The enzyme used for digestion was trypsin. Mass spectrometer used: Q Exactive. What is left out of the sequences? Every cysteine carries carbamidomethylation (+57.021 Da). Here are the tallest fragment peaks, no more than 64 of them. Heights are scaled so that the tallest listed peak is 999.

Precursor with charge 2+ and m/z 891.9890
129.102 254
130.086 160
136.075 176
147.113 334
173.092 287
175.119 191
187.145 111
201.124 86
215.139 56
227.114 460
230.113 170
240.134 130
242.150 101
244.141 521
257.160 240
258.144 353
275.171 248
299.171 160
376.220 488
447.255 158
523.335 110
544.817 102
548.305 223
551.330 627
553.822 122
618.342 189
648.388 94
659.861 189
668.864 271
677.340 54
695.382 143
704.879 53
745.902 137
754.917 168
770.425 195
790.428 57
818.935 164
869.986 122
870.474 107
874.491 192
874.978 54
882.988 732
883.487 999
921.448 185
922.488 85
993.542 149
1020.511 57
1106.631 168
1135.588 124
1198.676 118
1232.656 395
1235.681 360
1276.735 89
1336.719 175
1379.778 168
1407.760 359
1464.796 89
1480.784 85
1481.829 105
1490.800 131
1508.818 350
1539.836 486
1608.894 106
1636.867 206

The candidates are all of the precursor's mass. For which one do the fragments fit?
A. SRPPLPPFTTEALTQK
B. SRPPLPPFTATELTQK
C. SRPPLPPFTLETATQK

SRPPLPPFTLETATQK (C). Series b and y, matched ions: 17 for A, 18 for B and 26 for C.

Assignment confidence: 0.99
Peak labels: prec-NH3(2+) at 883.487, prec-H2O(2+) at 882.988, b_5 at 551.330, b_2 at 244.141, y_3 at 376.220, y_14 at 1539.836, b_2-NH3 at 227.114, y_11 at 1232.656, b_11 at 1235.681, b_13 at 1407.760, y_2-NH3 at 258.144, b_14 at 1508.818, y_1 at 147.113, internal TA at 173.092, b_12(2+) at 668.864, y_1-H2O at 129.102, y_2 at 275.171, y_2-H2O at 257.160, y_5 at 548.305, b_15 at 1636.867, y_14(2+) at 770.425, b_8-H2O at 874.491, b_11(2+) at 618.342, b_12-H2O(2+) at 659.861, b_12 at 1336.719, internal TQ at 230.113, b_10 at 1106.631, b_14(2+) at 754.917, b_15(2+) at 818.935, y_1-NH3 at 130.086, y_4 at 447.255, b_9 at 993.542, b_13-H2O(2+) at 695.382, b_14-H2O(2+) at 745.902, b_14-H2O at 1490.800, y_10 at 1135.588, b_10(2+) at 553.822, internal TL-CO at 187.145, a_5 at 523.335, b_10-H2O(2+) at 544.817, b_6 at 648.388, y_7 at 790.428, internal TL at 215.139, y_6 at 677.340